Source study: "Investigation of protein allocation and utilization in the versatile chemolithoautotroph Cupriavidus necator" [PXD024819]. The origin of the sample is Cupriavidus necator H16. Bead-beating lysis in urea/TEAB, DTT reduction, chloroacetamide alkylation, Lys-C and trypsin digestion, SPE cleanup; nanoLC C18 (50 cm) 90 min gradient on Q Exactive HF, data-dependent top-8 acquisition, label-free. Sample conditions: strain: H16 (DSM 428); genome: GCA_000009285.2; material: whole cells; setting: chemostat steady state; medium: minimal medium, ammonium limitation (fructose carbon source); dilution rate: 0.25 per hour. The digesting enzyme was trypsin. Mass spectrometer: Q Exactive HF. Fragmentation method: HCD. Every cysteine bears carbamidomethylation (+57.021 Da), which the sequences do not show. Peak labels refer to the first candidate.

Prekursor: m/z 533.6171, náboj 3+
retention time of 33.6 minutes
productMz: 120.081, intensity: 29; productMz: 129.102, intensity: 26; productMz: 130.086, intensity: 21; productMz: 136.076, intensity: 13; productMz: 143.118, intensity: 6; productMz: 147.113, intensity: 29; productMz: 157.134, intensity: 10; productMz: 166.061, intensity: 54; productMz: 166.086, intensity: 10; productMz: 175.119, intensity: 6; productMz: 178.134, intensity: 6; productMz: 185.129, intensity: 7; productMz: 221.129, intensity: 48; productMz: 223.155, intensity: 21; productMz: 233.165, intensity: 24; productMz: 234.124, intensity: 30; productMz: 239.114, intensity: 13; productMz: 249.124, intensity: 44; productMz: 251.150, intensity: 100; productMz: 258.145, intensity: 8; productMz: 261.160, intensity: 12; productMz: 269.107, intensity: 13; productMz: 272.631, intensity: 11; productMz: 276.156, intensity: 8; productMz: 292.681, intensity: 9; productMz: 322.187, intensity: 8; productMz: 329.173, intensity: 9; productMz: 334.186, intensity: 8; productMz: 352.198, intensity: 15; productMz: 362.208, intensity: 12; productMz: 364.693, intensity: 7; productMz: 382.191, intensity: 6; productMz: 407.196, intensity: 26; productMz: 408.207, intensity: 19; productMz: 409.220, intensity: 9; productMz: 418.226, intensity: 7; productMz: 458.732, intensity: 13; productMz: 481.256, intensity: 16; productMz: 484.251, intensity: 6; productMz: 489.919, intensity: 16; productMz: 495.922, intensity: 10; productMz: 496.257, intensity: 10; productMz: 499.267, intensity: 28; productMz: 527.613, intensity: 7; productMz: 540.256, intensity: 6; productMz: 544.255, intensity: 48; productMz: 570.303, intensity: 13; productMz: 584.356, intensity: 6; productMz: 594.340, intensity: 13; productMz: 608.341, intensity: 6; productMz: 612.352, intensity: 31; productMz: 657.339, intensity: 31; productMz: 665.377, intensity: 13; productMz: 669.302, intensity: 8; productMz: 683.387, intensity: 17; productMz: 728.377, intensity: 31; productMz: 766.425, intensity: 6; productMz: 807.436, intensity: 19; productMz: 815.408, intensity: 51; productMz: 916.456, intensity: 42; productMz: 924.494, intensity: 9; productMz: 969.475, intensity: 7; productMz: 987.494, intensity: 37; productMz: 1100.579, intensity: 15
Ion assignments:
m/z 147.11: y1
m/z 276.16: y2
m/z 407.20: y3
m/z 544.26: y4
m/z 272.63: y4++
m/z 657.34: y5
m/z 329.17: y5++
m/z 728.38: y6
m/z 364.69: y6++
m/z 815.41: y7
m/z 408.21: y7++
m/z 916.46: y8
m/z 458.73: y8++
m/z 987.49: y9
m/z 1100.58: y10
m/z 495.92: y13+++
m/z 251.15: b2
m/z 352.20: b3
m/z 499.27: b4
m/z 612.35: b5
m/z 683.39: b6
m/z 129.10: y1-H2O
m/z 130.09: y1-NH3
m/z 258.15: y2-H2O
m/z 969.48: y9-H2O
m/z 334.19: b3-H2O
m/z 481.26: b4-H2O
m/z 594.34: b5-H2O
m/z 665.38: b6-H2O
m/z 766.43: b7-H2O
m/z 924.49: b9-H2O
m/z 223.16: a2
m/z 584.36: a5
m/z 527.61: precursor-H2O+++
m/z 157.13: internal IA-CO
m/z 185.13: internal IA
m/z 221.13: internal TF-CO
m/z 233.17: internal FI-CO
m/z 239.11: internal HT
m/z 249.12: internal TF
m/z 261.16: internal FI
m/z 269.11: internal HM
m/z 322.19: internal ALH
m/z 362.21: internal TFI
m/z 382.19: internal LHM
m/z 409.22: internal SALH
m/z 120.08: imm F
m/z 496.26: y13+++ M+1
Candidate: IHTFIATSALHMEK, probability 99%
Molecular formula: C72H115N19O20S
Mass error: +0.5 ppm
Share of listed intensity explained: 82%
Cleavages seen: 13 of 13
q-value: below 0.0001
Taxon: Cupriavidus necator
Observed mass: 1597.829 Da
Stretches of unproven order: none